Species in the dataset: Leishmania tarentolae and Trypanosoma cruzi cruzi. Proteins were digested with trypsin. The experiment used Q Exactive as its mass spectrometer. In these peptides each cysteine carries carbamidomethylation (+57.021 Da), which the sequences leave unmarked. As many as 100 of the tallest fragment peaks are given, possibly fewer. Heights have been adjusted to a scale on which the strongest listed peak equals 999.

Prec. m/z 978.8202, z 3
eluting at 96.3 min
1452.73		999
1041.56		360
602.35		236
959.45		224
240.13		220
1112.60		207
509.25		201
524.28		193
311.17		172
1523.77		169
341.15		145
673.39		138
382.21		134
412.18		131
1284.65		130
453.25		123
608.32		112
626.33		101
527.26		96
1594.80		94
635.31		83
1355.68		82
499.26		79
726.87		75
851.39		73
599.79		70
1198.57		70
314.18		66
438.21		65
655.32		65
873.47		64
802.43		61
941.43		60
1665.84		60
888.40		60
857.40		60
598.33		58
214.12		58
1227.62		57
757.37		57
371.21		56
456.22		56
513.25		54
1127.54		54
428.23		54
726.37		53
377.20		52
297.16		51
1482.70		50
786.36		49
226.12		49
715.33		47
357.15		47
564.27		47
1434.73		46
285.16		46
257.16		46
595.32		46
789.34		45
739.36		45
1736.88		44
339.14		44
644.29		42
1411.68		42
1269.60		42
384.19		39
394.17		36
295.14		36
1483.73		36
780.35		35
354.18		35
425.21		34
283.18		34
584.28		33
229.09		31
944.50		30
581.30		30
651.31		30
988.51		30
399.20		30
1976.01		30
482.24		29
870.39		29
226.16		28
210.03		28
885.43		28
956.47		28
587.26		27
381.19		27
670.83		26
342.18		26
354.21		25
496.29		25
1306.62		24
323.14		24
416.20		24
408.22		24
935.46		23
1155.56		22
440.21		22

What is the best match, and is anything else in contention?
GLGGGGGAVMMAPAAAAAAPAGDAPAAEAPKTEK
Probability correct: 99%

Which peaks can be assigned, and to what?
{"internal AAA": 214.12, "internal PAG": 226.12, "internal PK": 226.16, "internal GGGG": 229.09, "internal APA": 240.13, "a4": 257.16, "b4": 285.16, "internal APAG": 297.16, "internal APAA": 311.17, "a5": 314.18, "internal PAGD": 341.15, "b5": 342.18, "a6": 371.21, "y3": 377.20, "b6-H2O": 381.19, "internal PAAAA": 382.21, "b6": 399.20, "internal PAGDA": 412.18, "y8-H2O++": 428.23, "b7-H2O": 438.21, "internal PAAEA": 440.21, "internal PAAAAA": 453.25, "b7": 456.22, "a8": 499.26, "b8-H2O": 509.25, "b8": 527.26, "a9": 598.33, "y5": 602.35, "b9-H2O": 608.32, "b9": 626.33, "y6": 673.39, "y15++": 726.87, "b10-H2O": 739.36, "b10": 757.37, "y7": 802.43, "b11-H2O": 870.39, "y8": 873.47, "b11": 888.40, "b12-H2O": 941.43, "y9": 944.50, "b12": 959.45, "y22++": 988.51, "y10": 1041.56, "y11": 1112.60, "b14": 1127.54, "b15": 1198.57, "y12": 1227.62, "b16": 1269.60, "y13": 1284.65, "y14": 1355.68, "b18": 1411.68, "y15-H2O": 1434.73, "y15": 1452.73, "b19": 1482.70, "y16": 1523.77, "y17": 1594.80, "y18": 1665.84, "y19": 1736.88, "y22": 1976.01}

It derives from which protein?
Ribosomal protein l7/l12-like protein (LtaPh_1401400, A0A640KCL6, Leishmania tarentolae), residues 72 to 105.

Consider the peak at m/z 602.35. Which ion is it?
Assignment for m/z 602.35: y5, i.e. the last 5 residues (PKTEK), charge 1+.

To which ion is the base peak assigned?
The identity of the m/z 1452.73 peak is y15: the last 15 residues (PAGDAPAAEAPKTEK), charge 1+.

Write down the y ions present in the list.
y3, y5, y6, y7, y8, y9, y10, y11, y12, y13, y14, y15, y16, y17, y18, y19 and y22.